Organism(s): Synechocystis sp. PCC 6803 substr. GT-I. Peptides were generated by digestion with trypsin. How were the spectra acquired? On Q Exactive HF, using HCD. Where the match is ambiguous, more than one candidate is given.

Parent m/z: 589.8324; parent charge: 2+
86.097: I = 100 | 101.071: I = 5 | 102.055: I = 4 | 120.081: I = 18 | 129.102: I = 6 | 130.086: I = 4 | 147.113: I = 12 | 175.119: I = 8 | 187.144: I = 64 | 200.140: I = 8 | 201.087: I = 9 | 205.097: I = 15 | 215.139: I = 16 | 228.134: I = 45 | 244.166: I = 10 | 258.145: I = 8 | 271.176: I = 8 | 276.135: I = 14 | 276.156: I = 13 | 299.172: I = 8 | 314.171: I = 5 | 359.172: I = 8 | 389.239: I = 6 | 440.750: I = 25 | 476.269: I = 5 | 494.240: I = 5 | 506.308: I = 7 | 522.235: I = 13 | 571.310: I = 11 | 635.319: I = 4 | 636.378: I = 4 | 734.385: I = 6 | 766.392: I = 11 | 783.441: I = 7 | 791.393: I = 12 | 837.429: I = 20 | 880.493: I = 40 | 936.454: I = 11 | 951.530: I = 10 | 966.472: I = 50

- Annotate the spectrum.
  {"86.097": "Imm-L/I", "120.081": "Imm-F", "129.102": "y1-H2O", "130.086": "y1-NH3", "147.113": "y1", "200.140": "a3", "228.134": "b3", "271.176": "a4", "299.172": "b4", "359.172": "internal-PFN", "440.750": "y7(2+)", "476.269": "y8(2+)", "522.235": "internal-PFNY", "635.319": "internal-PFNYI", "636.378": "y5", "734.385": "internal-PFNYIV", "783.441": "y6", "880.493": "y7", "951.530": "y8"}

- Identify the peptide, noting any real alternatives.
  GGIAPFNYIVK, 0.99

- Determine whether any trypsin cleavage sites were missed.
  Zero missed sites.

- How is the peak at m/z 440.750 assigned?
  m/z 440.750 = y7(2+); the last 7 residues (PFNYIVK), charge 2+.

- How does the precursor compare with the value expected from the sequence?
  Calc. m/z 589.8320, error +0.6 ppm.